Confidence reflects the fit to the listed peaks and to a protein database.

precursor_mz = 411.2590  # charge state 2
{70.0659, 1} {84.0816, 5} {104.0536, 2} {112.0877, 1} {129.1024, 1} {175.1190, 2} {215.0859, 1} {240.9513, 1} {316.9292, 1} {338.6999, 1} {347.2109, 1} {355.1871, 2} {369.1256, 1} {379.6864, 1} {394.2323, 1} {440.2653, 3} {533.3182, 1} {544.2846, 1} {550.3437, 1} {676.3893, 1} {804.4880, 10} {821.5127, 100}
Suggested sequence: KPRPAPR
Est. probability: 0.85
Modified residues: none
Chemical formula: C36H64N14O8
Monoisotopic mass: 820.5032 Da
Mass error: +0.4 ppm
Intensity explained: 83%
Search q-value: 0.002
Source protein: RNA chaperone ProQ (proQ, A0ABD0BR87)
Location: 139-145
Species: Enterobacter cloacae
Peaks accounted for: 821.5127 prec; 84.0816 imm. K-NH3; 440.2653 y4; 175.1190 y1; 70.0659 imm. P; 676.3893 y6-NH3; 347.2109 y6++; 112.0877 imm. R-NH3; 550.3437 b5; 533.3182 b5-NH3; 338.6999 y6-NH3++

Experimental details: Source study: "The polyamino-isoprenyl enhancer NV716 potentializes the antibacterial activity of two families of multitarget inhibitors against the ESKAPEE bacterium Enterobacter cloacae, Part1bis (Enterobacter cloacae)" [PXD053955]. Sample source (organism): Enterobacter cloacae. Digestion protease: trypsin. Spectrometer: Q Exactive Plus. Fragment peaks have been charge-reduced to 1+ wherever their charge could be determined.